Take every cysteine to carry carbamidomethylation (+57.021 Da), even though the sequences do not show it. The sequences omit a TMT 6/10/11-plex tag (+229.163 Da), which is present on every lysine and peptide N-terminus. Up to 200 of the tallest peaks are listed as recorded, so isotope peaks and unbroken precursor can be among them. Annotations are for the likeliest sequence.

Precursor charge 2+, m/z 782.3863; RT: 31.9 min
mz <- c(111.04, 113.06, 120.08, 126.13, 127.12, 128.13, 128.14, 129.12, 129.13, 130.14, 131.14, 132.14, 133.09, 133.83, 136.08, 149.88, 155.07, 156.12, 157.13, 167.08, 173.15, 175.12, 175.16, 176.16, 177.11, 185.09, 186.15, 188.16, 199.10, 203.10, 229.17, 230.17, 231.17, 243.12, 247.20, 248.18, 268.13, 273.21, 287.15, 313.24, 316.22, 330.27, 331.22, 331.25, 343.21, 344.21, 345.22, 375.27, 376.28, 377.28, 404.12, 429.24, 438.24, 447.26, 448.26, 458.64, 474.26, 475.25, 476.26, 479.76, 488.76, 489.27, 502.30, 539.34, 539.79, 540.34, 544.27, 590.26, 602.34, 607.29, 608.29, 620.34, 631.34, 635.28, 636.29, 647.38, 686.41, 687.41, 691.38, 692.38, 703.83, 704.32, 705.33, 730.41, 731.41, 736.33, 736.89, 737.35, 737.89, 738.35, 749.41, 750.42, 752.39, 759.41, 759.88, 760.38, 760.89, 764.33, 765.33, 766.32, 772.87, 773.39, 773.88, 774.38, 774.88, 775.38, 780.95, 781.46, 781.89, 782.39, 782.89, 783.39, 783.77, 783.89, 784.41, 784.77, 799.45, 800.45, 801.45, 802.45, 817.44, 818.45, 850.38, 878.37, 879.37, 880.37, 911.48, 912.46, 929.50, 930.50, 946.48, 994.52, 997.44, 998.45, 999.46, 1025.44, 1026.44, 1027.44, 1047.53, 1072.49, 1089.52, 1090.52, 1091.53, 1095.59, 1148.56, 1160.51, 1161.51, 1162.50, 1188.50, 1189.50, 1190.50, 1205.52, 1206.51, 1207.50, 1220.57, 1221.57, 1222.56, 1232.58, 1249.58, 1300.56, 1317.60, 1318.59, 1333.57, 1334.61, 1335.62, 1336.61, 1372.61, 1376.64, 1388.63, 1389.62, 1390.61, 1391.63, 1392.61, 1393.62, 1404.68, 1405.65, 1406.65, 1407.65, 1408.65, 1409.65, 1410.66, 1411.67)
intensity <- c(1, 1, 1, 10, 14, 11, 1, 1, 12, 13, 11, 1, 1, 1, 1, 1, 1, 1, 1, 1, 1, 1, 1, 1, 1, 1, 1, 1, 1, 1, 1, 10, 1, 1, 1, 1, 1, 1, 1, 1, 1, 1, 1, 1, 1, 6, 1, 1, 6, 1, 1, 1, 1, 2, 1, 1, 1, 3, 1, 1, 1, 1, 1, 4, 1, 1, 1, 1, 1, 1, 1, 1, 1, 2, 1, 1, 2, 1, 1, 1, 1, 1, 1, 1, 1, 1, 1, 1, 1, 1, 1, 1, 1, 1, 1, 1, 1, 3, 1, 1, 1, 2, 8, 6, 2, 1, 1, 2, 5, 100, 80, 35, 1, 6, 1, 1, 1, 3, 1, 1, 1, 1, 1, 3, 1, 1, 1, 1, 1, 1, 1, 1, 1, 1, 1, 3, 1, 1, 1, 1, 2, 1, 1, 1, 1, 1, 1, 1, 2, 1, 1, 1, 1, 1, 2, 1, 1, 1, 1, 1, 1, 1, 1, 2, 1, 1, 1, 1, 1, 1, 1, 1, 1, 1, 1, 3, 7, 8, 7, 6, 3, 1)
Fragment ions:
120.08  immonium F
126.13  reporter ion
127.12  reporter ion
128.13  reporter ion
128.14  reporter ion
129.13  reporter ion
130.14  reporter ion
131.14  reporter ion
132.14  reporter ion isotope
136.08  immonium Y
230.17  intact tag
231.17  intact tag isotope
316.22  a1
344.21  b1
345.22  b1 isotope
376.28  y1
377.28  y1 isotope
404.12  internal-CEN
447.26  a2
448.26  a2 isotope
475.25  b2
476.26  b2 isotope
539.34  y2
540.34  y2 isotope
607.29  a3
608.29  a3 isotope
635.28  b3
636.29  b3 isotope
686.41  y3
687.41  y3 isotope
736.33  a4
764.33  b4
765.33  b4 isotope
773.39  p-H2O²⁺
773.88  p-NH3²⁺
774.38  p-NH3²⁺ isotope
774.88  p-NH3²⁺ 2nd isotope
775.38  p-NH3²⁺ 3rd isotope
782.39  p²⁺
782.89  p²⁺ isotope
783.39  p²⁺ 2nd isotope
783.89  p²⁺ 3rd isotope
800.45  y4
801.45  y4 isotope
802.45  y4 2nd isotope
850.38  a5
878.37  b5
879.37  b5 isotope
880.37  b5 2nd isotope
911.48  y5-H2O
912.46  y5-NH3
929.50  y5
930.50  y5 isotope
997.44  a6
998.45  a6 isotope
999.46  a6 2nd isotope
1025.44  b6
1026.44  b6 isotope
1027.44  b6 2nd isotope
1072.49  y6-NH3
1089.52  y6
1090.52  y6 isotope
1091.53  y6 2nd isotope
1160.51  a7
1161.51  a7 isotope
1188.50  b7
1189.50  b7 isotope
1190.50  b7 2nd isotope
1220.57  y7
1221.57  y7 isotope
1222.56  y7 2nd isotope
Sequences that fit:
1. NMCENFYK: 99%
Modifications: only the fixed ones; Elemental formula: C63[13C]8H108N14[15N]2O19S2; Calculated monoisotopic mass: 1562.7627 Da; Explained intensity: 84%; Backbone bonds with an ion: 7 of 7; Protein match: Synaptojanin-1 (Synj1, Q8CHC4); Position in protein: 519-526; Taxon: Mus musculus; Order not fixed by the main ion series: none

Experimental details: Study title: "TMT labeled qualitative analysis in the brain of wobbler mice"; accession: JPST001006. The sample was prepared from Mus musculus. Conditions of this sample: material: brain; tmt mix: wobbler and wild type; fraction: 12. Digestion was done with trypsin. Source instrument: Q Exactive.